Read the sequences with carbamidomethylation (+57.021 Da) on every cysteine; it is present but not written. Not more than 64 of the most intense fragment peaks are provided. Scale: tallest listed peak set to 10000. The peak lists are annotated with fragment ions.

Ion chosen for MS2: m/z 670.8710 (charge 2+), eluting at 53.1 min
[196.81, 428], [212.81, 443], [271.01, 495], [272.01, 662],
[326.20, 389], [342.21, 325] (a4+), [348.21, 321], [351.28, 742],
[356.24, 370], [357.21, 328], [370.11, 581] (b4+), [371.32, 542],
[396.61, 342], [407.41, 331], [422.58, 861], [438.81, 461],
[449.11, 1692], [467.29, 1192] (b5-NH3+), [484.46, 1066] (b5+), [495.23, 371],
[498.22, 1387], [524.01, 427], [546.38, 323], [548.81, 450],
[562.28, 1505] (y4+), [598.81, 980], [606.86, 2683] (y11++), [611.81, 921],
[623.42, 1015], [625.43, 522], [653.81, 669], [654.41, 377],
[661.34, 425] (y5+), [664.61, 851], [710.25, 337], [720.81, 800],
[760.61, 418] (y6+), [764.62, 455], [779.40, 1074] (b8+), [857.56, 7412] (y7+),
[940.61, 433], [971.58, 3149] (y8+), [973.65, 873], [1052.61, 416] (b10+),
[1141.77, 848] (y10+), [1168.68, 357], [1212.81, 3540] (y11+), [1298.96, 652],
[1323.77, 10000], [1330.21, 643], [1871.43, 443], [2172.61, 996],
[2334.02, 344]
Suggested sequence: KAGINPVVCINR
Estimated confidence: 99%
Modified residues: only the fixed ones; Elemental formula: C57H101N19O16S; Error: -8.9 ppm; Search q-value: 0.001; Species: Desulfonema magnum; Observed mass: 1339.727 Da; Order not shown by the fragments: G3-I4, C9-I10, N11-R12

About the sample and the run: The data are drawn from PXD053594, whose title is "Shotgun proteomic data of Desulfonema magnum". Taxonomy: Desulfonema magnum str. Montpellier. Conditions of this sample: material: cells; medium: succinate; extract: whole-cell lysate, in-solution tryptic digest (shotgun). Peptides were generated by digestion with trypsin. Data were collected on Bruker Daltonics amaZon series. Fragment tolerance: 0.5 m/z.